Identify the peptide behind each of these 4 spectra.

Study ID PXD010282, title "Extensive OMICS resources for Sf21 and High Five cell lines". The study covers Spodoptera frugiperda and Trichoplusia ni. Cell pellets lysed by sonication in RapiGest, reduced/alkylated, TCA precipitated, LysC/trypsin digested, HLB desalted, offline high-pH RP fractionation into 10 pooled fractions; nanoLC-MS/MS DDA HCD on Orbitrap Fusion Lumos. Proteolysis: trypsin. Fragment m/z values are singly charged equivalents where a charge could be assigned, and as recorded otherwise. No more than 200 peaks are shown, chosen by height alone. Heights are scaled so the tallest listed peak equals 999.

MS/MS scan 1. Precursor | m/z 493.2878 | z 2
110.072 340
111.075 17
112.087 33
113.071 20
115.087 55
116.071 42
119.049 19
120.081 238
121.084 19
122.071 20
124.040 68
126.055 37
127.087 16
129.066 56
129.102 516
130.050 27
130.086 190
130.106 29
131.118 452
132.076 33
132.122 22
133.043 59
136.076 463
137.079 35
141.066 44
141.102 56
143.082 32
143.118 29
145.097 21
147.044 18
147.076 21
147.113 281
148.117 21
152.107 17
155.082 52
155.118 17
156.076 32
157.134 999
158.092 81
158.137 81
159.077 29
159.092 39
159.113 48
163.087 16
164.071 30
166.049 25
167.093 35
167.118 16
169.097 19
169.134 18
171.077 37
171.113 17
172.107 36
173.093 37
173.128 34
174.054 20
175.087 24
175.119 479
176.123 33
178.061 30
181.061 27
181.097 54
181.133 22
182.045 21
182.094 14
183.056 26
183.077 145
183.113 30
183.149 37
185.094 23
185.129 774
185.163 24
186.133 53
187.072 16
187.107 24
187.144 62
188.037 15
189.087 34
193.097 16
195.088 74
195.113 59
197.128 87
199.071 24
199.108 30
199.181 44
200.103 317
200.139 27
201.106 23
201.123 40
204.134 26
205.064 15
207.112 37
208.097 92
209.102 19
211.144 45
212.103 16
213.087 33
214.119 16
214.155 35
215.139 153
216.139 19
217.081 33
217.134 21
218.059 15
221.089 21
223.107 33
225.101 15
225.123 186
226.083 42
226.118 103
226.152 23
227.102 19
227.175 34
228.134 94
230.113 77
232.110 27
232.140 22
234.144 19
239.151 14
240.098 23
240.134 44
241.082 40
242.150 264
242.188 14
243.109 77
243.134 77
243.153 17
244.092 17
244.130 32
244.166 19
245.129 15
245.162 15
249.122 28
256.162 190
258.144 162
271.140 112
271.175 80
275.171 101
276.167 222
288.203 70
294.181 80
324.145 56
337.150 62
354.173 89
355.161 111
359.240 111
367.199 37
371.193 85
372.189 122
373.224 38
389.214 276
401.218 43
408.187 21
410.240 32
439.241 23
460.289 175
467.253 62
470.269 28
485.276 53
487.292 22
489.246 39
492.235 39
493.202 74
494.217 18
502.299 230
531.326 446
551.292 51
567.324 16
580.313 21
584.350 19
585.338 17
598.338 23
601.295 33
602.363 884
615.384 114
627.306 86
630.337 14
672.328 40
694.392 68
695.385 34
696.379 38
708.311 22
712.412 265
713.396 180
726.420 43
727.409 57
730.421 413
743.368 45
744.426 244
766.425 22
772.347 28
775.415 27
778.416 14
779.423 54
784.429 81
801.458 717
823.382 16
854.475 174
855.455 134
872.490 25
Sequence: LQEILNQK
Match probability: 99%
Also possible: none close
Explained peaks:
y1-H2O 129.102
y1-NH3 130.086
y1-H2O isotope 130.106
y1 147.113
y1 isotope 148.117
a2 214.155
b2-NH3 225.123
b2 242.150
y2-NH3 258.144
y2 275.171
b3 371.193
y3-NH3 372.189
y3 389.214
b4-NH3 467.253
y4-NH3 485.276
y4 502.299
y5 615.384
y6-H2O 726.420
y6 744.426
y7-H2O 854.475
y7-NH3 855.455
y7 872.490

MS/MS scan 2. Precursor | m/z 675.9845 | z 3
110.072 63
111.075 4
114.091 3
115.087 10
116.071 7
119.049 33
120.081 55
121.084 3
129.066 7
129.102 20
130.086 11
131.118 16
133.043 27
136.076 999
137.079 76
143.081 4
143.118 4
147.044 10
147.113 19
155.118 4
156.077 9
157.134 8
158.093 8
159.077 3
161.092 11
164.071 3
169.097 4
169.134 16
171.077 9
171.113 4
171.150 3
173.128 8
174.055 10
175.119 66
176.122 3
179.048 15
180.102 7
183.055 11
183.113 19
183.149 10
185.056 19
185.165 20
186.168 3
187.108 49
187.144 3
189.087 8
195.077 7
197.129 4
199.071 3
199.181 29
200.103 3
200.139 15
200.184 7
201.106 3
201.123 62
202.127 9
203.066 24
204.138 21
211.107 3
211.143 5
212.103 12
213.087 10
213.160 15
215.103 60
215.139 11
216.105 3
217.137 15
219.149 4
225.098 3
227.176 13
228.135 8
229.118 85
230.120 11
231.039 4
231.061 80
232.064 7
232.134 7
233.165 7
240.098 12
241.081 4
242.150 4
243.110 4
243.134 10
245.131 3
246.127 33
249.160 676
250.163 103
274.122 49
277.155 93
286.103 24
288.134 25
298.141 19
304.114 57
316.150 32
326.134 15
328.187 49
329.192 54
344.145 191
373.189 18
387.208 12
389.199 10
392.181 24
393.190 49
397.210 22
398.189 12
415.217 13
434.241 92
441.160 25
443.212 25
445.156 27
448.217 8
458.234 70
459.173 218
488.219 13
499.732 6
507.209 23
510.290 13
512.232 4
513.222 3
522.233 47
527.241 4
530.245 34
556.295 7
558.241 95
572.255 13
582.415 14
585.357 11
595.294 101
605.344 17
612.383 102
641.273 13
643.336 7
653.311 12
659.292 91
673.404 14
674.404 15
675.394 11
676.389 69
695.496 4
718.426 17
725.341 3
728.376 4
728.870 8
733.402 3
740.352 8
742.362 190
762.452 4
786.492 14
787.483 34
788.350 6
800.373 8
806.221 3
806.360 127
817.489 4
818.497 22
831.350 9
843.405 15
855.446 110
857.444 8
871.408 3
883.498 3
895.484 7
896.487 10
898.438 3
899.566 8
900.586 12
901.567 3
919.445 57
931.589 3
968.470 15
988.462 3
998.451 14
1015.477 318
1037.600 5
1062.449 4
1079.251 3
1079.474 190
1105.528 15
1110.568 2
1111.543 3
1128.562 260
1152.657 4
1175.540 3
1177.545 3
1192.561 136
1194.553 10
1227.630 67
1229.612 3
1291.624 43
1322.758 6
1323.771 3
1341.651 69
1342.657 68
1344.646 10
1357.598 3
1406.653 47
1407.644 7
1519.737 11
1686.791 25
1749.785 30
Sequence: YIDDIDVLC(cam)IFHEAM(ox)R
Match probability: 99%
Also possible: none close
Explained peaks:
immonium H 110.072
immonium H isotope 111.075
immonium F 120.081
immonium F isotope 121.084
immonium C(cam) 133.043
immonium Y 136.076
immonium Y isotope 137.079
y1-NH3 158.093
y1 175.119
y1 isotope 176.122
int(VL-CO) 185.165
int(VL-CO) isotope 186.168
int(DV-CO) 187.108
int(ID-CO) 201.123
int(ID-CO) isotope 202.127
int(DD-CO) 203.066
int(VL) 213.160
int(DV) 215.103
int(DV) isotope 216.105
int(ID) 229.118
int(ID) isotope 230.120
int(DD) 231.061
int(DD) isotope 232.064
int(LC(cam)-CO) 246.127
a2 249.160
a2 isotope 250.163
int(LC(cam)) 274.122
b2 277.155
int(IDV) 328.187
y3-CH4SO 329.192
int(IDD) 344.145
int(VLC(cam)) 373.189
int(LC(cam)I) 387.208
b3 392.181
y3 393.190
int(DIDV) 443.212
y4-CH4SO 458.234
int(DDID) 459.173
int(DVLC(cam)) 488.219
b4 507.209
y4 522.233
y5-CH4SO 595.294
y5 659.292
y6-CH4SO 742.362
y6-H2O 788.350
y6 806.360
y7-CH4SO 855.446
y7 919.445
y8-CH4SO 1015.477
y8-NH3 1062.449
y8 1079.474
y9-CH4SO 1128.562
y9-NH3 1175.540
y9 1192.561
y10-CH4SO 1227.630
y10 1291.624
y11-CH4SO 1342.657
y11 1406.653
y11 isotope 1407.644
y12 1519.737
b14-H2O 1686.791
y14 1749.785

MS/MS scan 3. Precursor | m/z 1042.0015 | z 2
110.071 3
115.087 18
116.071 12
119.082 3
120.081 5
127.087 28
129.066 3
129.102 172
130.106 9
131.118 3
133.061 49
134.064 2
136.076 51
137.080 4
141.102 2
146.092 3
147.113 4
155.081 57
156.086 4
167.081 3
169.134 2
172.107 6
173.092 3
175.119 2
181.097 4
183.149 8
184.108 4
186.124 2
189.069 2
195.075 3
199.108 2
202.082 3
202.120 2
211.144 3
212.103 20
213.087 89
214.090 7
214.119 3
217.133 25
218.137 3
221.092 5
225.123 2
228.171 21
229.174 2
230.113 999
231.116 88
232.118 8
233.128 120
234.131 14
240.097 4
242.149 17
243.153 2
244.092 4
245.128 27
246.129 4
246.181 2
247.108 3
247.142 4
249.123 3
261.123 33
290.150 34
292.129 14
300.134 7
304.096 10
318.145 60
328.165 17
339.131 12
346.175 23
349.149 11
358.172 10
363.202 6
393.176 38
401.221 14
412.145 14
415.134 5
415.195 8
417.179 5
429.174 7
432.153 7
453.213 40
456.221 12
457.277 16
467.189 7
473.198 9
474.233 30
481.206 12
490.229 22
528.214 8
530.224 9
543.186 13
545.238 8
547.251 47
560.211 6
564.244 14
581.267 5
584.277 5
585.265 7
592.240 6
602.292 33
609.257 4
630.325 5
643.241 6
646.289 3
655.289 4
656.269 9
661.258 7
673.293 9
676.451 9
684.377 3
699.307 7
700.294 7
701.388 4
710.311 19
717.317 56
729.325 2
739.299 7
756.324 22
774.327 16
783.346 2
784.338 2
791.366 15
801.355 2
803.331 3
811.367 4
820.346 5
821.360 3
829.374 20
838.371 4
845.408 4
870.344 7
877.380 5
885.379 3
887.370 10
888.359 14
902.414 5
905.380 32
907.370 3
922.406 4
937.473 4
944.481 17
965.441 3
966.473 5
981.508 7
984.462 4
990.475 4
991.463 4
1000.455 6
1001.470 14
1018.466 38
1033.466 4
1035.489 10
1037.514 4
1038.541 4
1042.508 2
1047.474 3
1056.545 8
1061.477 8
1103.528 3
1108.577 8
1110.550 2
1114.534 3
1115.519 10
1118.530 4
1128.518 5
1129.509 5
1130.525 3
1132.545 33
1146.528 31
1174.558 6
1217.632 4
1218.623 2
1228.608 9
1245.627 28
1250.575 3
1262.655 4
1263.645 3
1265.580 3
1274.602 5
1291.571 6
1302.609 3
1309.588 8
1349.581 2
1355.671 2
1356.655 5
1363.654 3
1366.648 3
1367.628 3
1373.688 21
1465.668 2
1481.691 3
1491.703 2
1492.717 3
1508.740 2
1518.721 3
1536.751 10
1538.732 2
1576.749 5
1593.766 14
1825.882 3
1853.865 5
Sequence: AAKEM(ox)YEHGLKVENEYR
Match probability: 90%
Also possible: none close
Explained peaks:
immonium H 110.071
a2 115.087
immonium Y 136.076
immonium Y isotope 137.080
y1 175.119
b5-NH3 530.224
b5 547.251
y4-NH3 564.244
y4 581.267
b6 710.311
y6-H2O 791.366
b7-H2O 821.360
y7 937.473
parent-NH3 2+ 1033.466
a10 1118.530
b10-H2O 1128.518
b10-NH3 1129.509
b10 1146.528
b11 1274.602
b12-H2O 1355.671
b12-NH3 1356.655
b12 1373.688
y12-H2O 1518.721
y12 1536.751

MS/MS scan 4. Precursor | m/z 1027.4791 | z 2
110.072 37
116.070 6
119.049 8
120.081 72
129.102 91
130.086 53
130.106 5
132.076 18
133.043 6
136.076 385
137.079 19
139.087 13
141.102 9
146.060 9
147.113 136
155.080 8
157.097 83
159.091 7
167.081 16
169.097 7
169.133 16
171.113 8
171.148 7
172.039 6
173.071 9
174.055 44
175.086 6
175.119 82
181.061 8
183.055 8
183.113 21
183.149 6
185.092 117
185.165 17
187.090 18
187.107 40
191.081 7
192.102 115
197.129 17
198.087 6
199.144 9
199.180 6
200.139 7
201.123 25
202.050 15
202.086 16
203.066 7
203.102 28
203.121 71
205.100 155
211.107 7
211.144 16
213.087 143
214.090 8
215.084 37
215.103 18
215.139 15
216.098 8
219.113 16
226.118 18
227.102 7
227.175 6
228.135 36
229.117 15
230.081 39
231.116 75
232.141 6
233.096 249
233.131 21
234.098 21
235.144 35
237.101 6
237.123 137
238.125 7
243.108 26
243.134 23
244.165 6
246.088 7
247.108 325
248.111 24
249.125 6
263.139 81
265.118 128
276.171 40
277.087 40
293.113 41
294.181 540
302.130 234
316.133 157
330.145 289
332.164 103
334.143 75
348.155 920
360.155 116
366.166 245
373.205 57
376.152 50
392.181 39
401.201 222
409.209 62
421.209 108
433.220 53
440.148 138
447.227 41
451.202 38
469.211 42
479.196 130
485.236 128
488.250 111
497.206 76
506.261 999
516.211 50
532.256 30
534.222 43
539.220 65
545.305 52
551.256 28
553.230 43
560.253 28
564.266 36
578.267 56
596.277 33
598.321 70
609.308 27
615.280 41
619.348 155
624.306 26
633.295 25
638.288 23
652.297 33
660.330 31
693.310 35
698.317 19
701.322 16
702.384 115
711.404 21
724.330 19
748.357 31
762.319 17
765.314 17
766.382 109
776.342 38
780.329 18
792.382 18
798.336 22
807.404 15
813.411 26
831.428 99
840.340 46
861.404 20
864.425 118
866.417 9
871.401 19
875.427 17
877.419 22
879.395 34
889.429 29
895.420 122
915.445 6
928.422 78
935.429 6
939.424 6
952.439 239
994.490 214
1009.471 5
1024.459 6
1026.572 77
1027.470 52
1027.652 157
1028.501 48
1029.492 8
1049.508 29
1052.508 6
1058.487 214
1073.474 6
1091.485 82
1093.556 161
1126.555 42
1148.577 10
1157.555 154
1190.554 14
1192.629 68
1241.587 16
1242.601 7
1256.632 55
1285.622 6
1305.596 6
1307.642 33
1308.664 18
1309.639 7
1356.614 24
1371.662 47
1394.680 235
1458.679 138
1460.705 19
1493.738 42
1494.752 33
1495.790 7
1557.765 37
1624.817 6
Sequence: YTTMVSDVVYEM(ox)LPDFK
Match probability: 99%
Also possible: none close
Explained peaks:
immonium F 120.081
y1-H2O 129.102
y1-NH3 130.086
y1-H2O isotope 130.106
immonium Y 136.076
immonium Y isotope 137.079
y1 147.113
int(VS-H2O) 169.097
int(VV-CO) 171.148
int(LP-CO) 183.149
int(PD-CO) 185.092
int(VS) 187.107
int(VV) 199.144
int(SD) 203.066
int(TT) 203.102
int(MV-CO) 203.121
int(TM-CO) 205.100
int(LP) 211.144
int(PD) 213.087
int(PD) isotope 214.090
int(TM-H2O) 215.084
int(DV) 215.103
int(MV) 231.116
int(TM) 233.096
int(TM) isotope 234.098
int(VY-CO) 235.144
a2 237.123
a2 isotope 238.125
b2-H2O 247.108
b2-H2O isotope 248.111
int(VY) 263.139
b2 265.118
y2-H2O 276.171
int(EM(ox)) 277.087
int(YE) 293.113
y2 294.181
int(TTM-H2O) 316.133
int(TMV) 332.164
int(TTM) 334.143
b3-H2O 348.155
int(PDF) 360.155
b3 366.166
y3-NH3 392.181
int(VSDV) 401.201
y3 409.209
int(YEM(ox)) 440.148
a4 469.211
b4-H2O 479.196
y4-H2O 488.250
b4 497.206
y4 506.261
int(VYEM(ox)) 539.220
int(YEM(ox)L) 553.230
b5-H2O 578.267
b5 596.277
y5 619.348
y6-CH4SO 702.384
y6 766.382
b7-H2O 780.329
b7 798.336
y7-CH4SO 831.428
y7-H2O 877.419
b8-H2O 879.395
y7 895.420
y8-CH4SO 994.490
y8 1058.487
y9-CH4SO 1093.556
y9 1157.555
y10-CH4SO 1192.629
y10 1256.632
y11 1371.662
y12-CH4SO 1394.680
y12 1458.679
y13 1557.765